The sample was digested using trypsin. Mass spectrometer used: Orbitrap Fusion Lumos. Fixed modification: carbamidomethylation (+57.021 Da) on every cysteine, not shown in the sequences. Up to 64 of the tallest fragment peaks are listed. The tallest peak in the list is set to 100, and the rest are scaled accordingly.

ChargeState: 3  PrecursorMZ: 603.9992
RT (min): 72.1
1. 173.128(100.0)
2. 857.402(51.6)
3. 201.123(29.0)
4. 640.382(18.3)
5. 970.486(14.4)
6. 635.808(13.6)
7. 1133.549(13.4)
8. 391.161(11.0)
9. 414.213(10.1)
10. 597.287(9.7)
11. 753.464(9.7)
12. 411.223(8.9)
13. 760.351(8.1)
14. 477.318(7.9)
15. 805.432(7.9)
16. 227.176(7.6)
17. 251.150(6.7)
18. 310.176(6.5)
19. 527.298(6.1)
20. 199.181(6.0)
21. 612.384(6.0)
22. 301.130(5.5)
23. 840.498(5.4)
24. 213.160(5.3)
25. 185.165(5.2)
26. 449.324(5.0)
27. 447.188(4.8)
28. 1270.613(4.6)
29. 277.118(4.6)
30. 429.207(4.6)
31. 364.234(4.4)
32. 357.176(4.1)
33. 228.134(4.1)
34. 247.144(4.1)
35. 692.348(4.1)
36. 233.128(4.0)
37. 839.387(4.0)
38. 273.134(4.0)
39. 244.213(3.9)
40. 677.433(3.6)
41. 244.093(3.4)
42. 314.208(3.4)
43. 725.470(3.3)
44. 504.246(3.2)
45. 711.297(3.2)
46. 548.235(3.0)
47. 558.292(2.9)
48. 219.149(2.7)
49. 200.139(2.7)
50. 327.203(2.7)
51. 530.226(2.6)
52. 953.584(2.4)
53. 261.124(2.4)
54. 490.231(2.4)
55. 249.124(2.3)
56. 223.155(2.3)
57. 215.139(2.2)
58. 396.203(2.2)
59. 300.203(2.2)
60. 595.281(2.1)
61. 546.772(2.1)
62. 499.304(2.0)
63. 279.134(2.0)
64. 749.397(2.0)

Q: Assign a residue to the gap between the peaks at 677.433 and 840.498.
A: Gap of 163.065 observed, consistent with residue mass 163.063 for tyrosine (Y).

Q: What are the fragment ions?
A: 310.176 (y2) | 411.223 (y3) | 597.287 (y5) | 760.351 (y6) | 857.402 (y7) | 429.207 (y7++) | 970.486 (y8) | 1133.549 (y9) | 1270.613 (y10) | 635.808 (y10++) | 692.348 (y11++) | 805.432 (y13++) | 201.123 (b2) | 314.208 (b3) | 677.433 (b6) | 840.498 (b7) | 953.584 (b8) | 839.387 (y7-H2O) | 173.128 (a2) | 185.165 (VL-CO internal) | 199.181 (LL-CO internal) | 213.160 (VL internal) | 223.155 (LH-CO internal) | 227.176 (LL internal) | 233.128 (PY-CO internal) | 251.150 (LH internal) | 261.124 (PY internal) | 273.134 (HY-CO internal) | 301.130 (HY internal) | 364.234 (LLH internal) | 414.213 (LHY internal) | 447.188 (PYGE internal) | 477.318 (LLLH internal) | 527.298 (LLHY internal) | 548.235 (PYGET internal) | 711.297 (PYGETY internal)

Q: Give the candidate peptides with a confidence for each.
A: TVLLLHYIPYGETYK (secure)

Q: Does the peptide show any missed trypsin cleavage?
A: None were missed.

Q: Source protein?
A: Thioredoxin, putative (EHI_068390, C4LU31), residues 36 to 50 (other genes whose proteins hold it: 1).

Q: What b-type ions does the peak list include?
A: b2, b3, b6, b7 and b8.